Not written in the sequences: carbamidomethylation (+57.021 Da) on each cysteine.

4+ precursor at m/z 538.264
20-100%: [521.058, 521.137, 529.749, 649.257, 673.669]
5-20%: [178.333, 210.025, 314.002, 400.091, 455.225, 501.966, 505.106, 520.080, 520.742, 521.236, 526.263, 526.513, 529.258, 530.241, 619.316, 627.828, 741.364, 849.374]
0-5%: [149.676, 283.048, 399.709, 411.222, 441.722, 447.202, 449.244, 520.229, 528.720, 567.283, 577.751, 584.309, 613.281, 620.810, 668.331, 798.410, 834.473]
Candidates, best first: {"MYRPQSFEDVVGQEHVTK": "very likely, 90%"}
Modifications: none | Molecular formula: C94H144N26O30S | Calculated mass: 2149.0262 Da | Cleavages seen: 7 of 17
Interpreted peaks: 399.709 y7^2; 447.202 b7-17^2; 449.244 y8^2; 567.283 y15^3; 577.751 b9^2; 619.316 y16^3; 620.810 y11^2; 673.669 y17^3; 798.410 y7

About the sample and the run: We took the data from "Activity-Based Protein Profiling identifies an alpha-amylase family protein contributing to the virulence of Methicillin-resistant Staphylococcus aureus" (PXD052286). Sampled organism(s): Staphylococcus aureus. Live cells labelled with biotinylated probes (2 µM) or DMSO, lysed in RIPA, streptavidin enrichment, on-bead trypsin digestion, C18 cleanup; nanoLC C18 60 min gradient, Orbitrap Exploris 480 DDA Top20; Proteome Discoverer 2.5. Recorded for this sample: strain: USA300 JE2; material: cells; medium: tryptic soy agar with 100 mM MgCl2; time: 24 h growth; extract: streptavidin enrichment of probe-labelled proteins. The enzyme used for digestion was trypsin. The fragments were produced by CID.